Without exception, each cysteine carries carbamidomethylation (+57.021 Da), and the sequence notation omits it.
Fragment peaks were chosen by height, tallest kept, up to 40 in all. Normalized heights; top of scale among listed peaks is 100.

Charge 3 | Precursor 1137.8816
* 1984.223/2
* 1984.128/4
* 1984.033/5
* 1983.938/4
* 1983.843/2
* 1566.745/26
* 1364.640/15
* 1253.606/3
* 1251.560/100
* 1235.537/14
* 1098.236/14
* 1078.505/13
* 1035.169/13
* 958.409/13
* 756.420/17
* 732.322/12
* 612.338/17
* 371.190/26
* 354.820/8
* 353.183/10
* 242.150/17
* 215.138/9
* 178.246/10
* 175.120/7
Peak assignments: y1 +R = 175.120 | y6 = 756.420 | y10 = 1251.560 | y11 +I = 1364.640 | y13 +TT = 1566.745 | b2 +IQ = 242.150 | b3 +E = 371.190 | b5 +IQ = 612.338 | b3-18 = 353.183 | internal IT = 215.138
Match: IQEIQPEPGTSLM(ox)EYITTIN(deam)GCYPEEIIR (prob. 0.80); else other (prob. 0.20)

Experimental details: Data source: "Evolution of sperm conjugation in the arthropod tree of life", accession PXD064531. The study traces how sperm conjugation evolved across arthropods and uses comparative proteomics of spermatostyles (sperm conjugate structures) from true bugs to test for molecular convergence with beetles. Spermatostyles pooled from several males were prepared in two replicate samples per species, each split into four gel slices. Sample details: organism: Cuerna striata; material: spermatostyles (pooled from several males); extract: SDS-PAGE gel slice, in-gel tryptic digest; fraction: gel slice 2. Enzymatic digestion was performed using trypsin. Acquisition was done on Orbitrap Fusion Lumos.